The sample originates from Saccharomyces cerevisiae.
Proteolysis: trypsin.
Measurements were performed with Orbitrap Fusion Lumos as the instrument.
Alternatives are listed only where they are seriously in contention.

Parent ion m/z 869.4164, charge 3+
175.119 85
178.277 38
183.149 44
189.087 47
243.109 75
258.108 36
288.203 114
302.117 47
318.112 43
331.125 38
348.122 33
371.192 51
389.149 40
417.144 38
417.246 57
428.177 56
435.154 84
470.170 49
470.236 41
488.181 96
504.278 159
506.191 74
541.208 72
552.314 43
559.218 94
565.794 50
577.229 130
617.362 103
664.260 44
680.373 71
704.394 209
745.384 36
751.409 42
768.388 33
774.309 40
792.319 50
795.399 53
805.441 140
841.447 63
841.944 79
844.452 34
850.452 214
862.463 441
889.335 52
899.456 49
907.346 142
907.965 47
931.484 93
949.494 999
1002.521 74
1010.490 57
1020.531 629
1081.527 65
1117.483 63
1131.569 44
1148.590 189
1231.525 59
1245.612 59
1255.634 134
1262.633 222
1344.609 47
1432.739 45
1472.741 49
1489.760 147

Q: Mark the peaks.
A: 175.119 (y1+ +R); 288.203 (y2+ +I); 417.246 (y3+ +E); 504.278 (y4+ +S); 617.362 (y5+ +L); 704.394 (y6+ +S); 805.441 (y7+ +T); 862.463 (y8+ +G); 949.494 (y9+ +S); 1020.531 (y10+ +A); 1148.590 (y11+ +Q); 1262.633 (y12+ +N); 1432.739 (y14+ +GL); 1489.760 (y15+ +G); 745.384 (y15++); 850.452 (y17++ +PI); 907.965 (y18++ +D); 189.087 (b2+ +ST); 435.154 (b4+ +MD); 506.191 (b5+ +A); 577.229 (b6+ +A); 664.260 (b7+ +S); 792.319 (b8+ +Q); 907.346 (b9+ +D); 1117.483 (b11+ +PI); 1231.525 (b13+ +GG); 1344.609 (b14+ +L); 844.452 (y8-H2O+); 931.484 (y9-H2O+); 1002.521 (y10-H2O+); 1131.569 (y11-NH3+); 565.794 (y11-H2O++); 1245.612 (y12-NH3+); 1472.741 (y15-NH3+); 841.447 (y17-H2O++); 841.944 (y17-NH3++); 899.456 (y18-NH3++); 302.117 (b3-H2O+); 417.144 (b4-H2O+); 488.181 (b5-H2O+); 559.218 (b6-H2O+); 774.309 (b8-H2O+); 889.335 (b9-H2O+); 243.109 (NQ internal); 258.108 (DAA internal); 318.112 (MDA internal); 331.125 (SQD internal); 348.122 (TMD internal); 389.149 (MDAA internal); 428.177 (SQDP internal); 552.314 (PIGGLN internal)

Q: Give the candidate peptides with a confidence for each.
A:
1. STMDAASQDPIGGLNQASGTSLSEIR (confident)

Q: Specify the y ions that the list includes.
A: y1, y2, y3, y4, y5, y6, y7, y8, y9, y10, y11, y12, y14, y15, y17 and y18.